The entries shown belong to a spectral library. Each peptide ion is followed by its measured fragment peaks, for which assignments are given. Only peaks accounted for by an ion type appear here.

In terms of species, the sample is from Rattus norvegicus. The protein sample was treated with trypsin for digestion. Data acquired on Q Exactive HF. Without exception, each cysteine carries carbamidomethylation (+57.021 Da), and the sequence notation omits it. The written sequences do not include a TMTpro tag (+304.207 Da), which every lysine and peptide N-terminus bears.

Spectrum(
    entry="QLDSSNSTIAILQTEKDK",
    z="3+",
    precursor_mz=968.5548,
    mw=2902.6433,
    peak_list={305.214: (0.047, "cleaved tag"), 433.273: (0.102, "b1"), 451.320: (0.122, "y1"), 546.357: (0.046, "b2"), 566.347: (0.056, "y2"), 661.386: (0.142, "b3"), 748.416: (0.062, "b4"), 835.448: (0.053, "b5"), 949.490: (0.076, "b6"), 998.649: (0.091, "y3"), 1018.512: (0.064, "b7-H2O"), 1036.522: (0.091, "b7"), 1119.560: (0.207, "b8-H2O"), 1127.693: (0.075, "y4"), 1137.571: (0.119, "b8"), 1228.740: (0.157, "y5"), 1232.644: (0.142, "b9-H2O"), 1250.655: (0.107, "b9"), 1321.691: (0.170, "b10"), 1356.800: (0.148, "y6"), 1434.773: (0.095, "b11"), 1469.882: (0.220, "y7"), 1547.861: (0.041, "b12"), 1582.967: (0.095, "y8"), 1654.004: (0.118, "y9"), 2243.276: (0.049, "y15"), 2338.310: (0.035, "b16"), 2453.336: (0.099, "b17"), 2471.377: (0.045, "y17"), 2903.652: (1.000, "p")}
)
Posterior probability: 0.99

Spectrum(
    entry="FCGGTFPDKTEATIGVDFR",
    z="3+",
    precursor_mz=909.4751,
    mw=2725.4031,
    peak_list={120.081: (0.104, "imm. F"), 175.119: (0.122, "y1"), 305.215: (0.092, "cleaved tag"), 322.188: (1.000, "y2"), 424.288: (0.057, "a1"), 452.283: (0.146, "b1"), 593.305: (0.103, "y5"), 612.314: (0.066, "b2"), 726.357: (0.062, "b4"), 807.436: (0.073, "y7"), 827.404: (0.161, "b5"), 878.473: (0.170, "y8"), 946.474: (0.067, "a6"), 974.473: (0.184, "b6"), 1007.516: (0.075, "y9"), 1108.564: (0.103, "y10"), 1186.553: (0.152, "b8"), 1540.867: (0.282, "y11"), 1752.946: (0.280, "y13"), 1848.946: (0.086, "b11"), 1900.016: (0.071, "y14"), 1919.984: (0.072, "b12"), 2021.029: (0.080, "b13"), 2115.105: (0.064, "y17"), 2275.135: (0.105, "y18"), 2405.232: (0.158, "b17"), 2726.410: (0.961, "p")}
)
Posterior probability: 0.99

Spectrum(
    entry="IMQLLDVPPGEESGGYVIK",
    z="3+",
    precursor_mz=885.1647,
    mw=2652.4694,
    peak_list={305.215: (0.237, "cleaved tag"), 418.299: (0.301, "b1"), 451.320: (0.578, "y1"), 564.404: (0.362, "y2"), 663.473: (0.174, "y3"), 677.398: (0.391, "b3"), 790.483: (0.278, "b4"), 1018.594: (0.953, "b6"), 1117.663: (0.424, "b7"), 1439.769: (0.223, "y11"), 1536.824: (1.000, "y12")}
)
Posterior probability: 0.99

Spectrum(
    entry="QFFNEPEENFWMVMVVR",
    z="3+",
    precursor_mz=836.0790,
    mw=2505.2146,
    peak_list={120.081: (0.835, "imm. F"), 159.092: (0.252, "imm. W"), 175.119: (0.212, "y1"), 199.108: (0.153, "internal EP-CO"), 227.103: (0.246, "internal EP"), 244.093: (0.139, "internal NE"), 356.146: (0.155, "internal EPE"), 433.273: (0.452, "b1"), 470.189: (0.151, "internal NEPE"), 504.297: (0.247, "y4"), 580.342: (0.613, "b2"), 603.364: (0.311, "y5"), 699.415: (0.124, "a3"), 727.411: (0.468, "b3"), 734.405: (0.636, "y6"), 841.453: (0.475, "b4"), 920.484: (0.782, "y7"), 942.507: (0.316, "a5"), 953.471: (0.126, "b5-NH3"), 970.496: (1.000, "b5"), 1067.554: (0.342, "b6"), 1181.595: (0.331, "y9"), 1310.640: (0.270, "y10"), 1439.682: (0.192, "b9"), 1519.713: (0.135, "y12-NH3"), 1536.735: (0.542, "y12"), 1586.744: (0.185, "b10")}
)
Posterior probability: 0.99

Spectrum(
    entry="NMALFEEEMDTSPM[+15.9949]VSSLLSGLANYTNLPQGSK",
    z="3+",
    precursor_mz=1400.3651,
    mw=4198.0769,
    peak_list={245.096: (0.073, "internal PM[+15.9949]"), 344.164: (0.071, "internal PM[+15.9949]V"), 419.258: (0.032, "b1"), 431.196: (0.048, "internal SPM[+15.9949]V"), 451.320: (0.074, "y1"), 538.352: (0.035, "y2"), 550.297: (0.037, "b2"), 595.374: (0.124, "y3"), 621.335: (0.085, "b3"), 723.432: (0.023, "y4"), 734.419: (0.168, "b4"), 802.472: (0.032, "y5-H2O"), 820.485: (1.000, "y5"), 881.487: (0.125, "b5"), 933.569: (0.107, "y6"), 1010.530: (0.125, "b6"), 1047.615: (0.076, "y7"), 1139.574: (0.098, "b7"), 1148.660: (0.107, "y8"), 1268.615: (0.173, "b8"), 1311.723: (0.046, "y9"), 1425.767: (0.059, "y10"), 1496.804: (0.059, "y11"), 1514.683: (0.136, "b10"), 1597.720: (0.035, "b11-H2O"), 1615.730: (0.120, "b11"), 1684.750: (0.137, "b12-H2O"), 1702.762: (0.153, "b12"), 1753.942: (0.031, "y14")}
)
Posterior probability: 0.99